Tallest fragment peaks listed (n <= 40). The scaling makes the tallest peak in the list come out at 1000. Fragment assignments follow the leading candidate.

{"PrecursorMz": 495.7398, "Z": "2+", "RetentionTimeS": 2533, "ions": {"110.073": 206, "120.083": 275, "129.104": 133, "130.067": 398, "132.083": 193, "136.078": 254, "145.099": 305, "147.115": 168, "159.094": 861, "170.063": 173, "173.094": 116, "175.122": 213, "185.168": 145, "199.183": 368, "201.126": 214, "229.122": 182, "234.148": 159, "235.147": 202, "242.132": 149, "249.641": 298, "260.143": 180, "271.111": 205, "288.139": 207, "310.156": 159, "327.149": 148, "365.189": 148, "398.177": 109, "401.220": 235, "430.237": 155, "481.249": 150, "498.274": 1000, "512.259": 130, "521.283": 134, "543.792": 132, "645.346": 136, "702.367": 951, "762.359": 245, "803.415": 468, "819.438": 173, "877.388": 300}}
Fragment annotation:
| m/z | ion |
|---|---|
| 147.115 | y1 +K |
| 234.148 | y2 +S |
| 365.189 | y3 +M |
| 512.259 | y4 +F |
| 762.359 | y6 +SY |
| 877.388 | y7 +D |
| 229.122 | b2 +ID |
| 129.104 | y1-H2O |
| 201.126 | a2 |
| 120.083 | imm. F |
| 136.078 | imm. Y |
Top candidate: IDSYFMSK
Match probability: 99%
Lower-ranked matches: none in contention
Mods: none; Precursor mass error: +12.3 ppm; Intensity explained: 21%; Protein's organism: Brochothrix thermosphacta; Measured neutral mass: 989.465 Da
Probably co-isolated: WTGFPPER (2+, m/z 495.25): y1 175.122, b2 288.139, y3 401.220, y4 498.274, y5 645.346, y6 702.367, y7 803.415

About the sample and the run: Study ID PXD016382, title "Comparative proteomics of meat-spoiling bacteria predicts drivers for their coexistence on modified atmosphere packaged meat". Sample details: material: bacterial cells; medium: meat simulation medium; time: exponential growth phase. The digesting enzyme was trypsin. The measurements used Q Exactive HF-X as the mass spectrometer and HCD for fragmentation.